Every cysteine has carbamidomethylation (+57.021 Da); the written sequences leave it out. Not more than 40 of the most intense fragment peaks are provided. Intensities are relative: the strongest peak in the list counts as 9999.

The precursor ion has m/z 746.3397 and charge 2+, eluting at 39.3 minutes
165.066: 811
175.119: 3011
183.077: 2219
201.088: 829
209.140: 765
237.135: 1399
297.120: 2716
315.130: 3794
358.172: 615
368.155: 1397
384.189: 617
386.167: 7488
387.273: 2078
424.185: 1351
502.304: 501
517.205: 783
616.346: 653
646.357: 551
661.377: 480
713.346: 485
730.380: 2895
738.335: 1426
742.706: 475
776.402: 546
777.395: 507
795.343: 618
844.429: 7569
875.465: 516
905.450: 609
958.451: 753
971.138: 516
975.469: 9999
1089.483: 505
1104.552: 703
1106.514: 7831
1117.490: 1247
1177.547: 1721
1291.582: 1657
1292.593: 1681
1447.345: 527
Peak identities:
mz,ion
175.119,y1+
183.077,b2-H2O+
201.088,b2+
297.120,b3-H2O+
315.130,b3+
358.172,a4+
368.155,b4-H2O+
386.167,b4+
387.273,y3+
502.304,y4+
517.205,b5+
616.346,y5+
730.380,y6+
844.429,y7+
958.451,y8-NH3+
975.469,y8+
1089.483,y9-NH3+
1106.514,y9+
1177.547,y10+
1291.582,y11+
1292.593,y11+ iso1
Match: [Acetyl]-ASNAMMNNNDLVR (secure, 99%)
PTMs: acetylation on the N-terminus; Monoisotopic mass: 1490.6606 Da; Mass error: +2.8 ppm; Explained intensity: 81%; Bonds covered: 10 of 12; From protein: Tropomodulin-1 (TMOD1, P28289); Position in protein: 328-340; Species: Homo sapiens; Order not shown by the fragments: A1-S2, L11-V12

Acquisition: Sample source (organism): Homo sapiens. Digest: trypsin. Spectra were acquired by HCD fragmentation.